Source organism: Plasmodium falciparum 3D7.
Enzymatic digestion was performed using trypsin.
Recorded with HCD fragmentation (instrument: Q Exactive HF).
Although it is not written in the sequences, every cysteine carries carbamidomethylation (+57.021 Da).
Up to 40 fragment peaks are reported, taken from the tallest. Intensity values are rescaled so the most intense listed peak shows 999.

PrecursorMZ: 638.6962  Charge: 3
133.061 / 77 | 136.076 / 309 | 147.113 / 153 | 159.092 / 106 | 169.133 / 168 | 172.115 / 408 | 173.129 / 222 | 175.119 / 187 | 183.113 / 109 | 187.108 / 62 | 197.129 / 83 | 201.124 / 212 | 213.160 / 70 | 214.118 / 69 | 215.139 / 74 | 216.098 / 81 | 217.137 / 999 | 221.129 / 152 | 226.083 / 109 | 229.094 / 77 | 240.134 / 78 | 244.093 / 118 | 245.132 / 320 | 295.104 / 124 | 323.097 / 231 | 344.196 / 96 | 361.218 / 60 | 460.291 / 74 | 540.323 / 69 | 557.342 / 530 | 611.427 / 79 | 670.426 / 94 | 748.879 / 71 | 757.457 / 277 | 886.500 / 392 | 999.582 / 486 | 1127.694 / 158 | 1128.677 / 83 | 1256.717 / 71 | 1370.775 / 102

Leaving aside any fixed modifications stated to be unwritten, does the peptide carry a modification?
Nope.

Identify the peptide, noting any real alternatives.
MLVTVNEKLESLPVSVR
Chance of being right: 0.99

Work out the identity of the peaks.
175.119 = y1; 361.218 = y3; 460.291 = y4; 557.342 = y5; 670.426 = y6; 757.457 = y7; 886.500 = y8; 999.582 = y9; 1256.717 = y11; 1370.775 = y12; 245.132 = b2; 344.196 = b3; 217.137 = a2; 169.133 = int. PV-CO; 173.129 = int. VT-CO; 183.113 = int. VT-H2O; 187.108 = int. VS; 197.129 = int. PV; 201.124 = int. VT; 213.160 = int. LV; 214.118 = int. VN; 216.098 = int. NE-CO; 226.083 = int. NE-H2O; 244.093 = int. NE

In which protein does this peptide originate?
26S proteasome regulatory subunit RPN1, putative (PF3D7_0205900, O96153), residues 883 to 899.

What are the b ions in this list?
b2 and b3.

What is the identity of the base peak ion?
m/z 217.137 is due to a2, that is, the first 2 residues (ML), charge 1+, minus CO.

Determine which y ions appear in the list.
y1, y3, y4, y5, y6, y7, y8, y9, y11 and y12.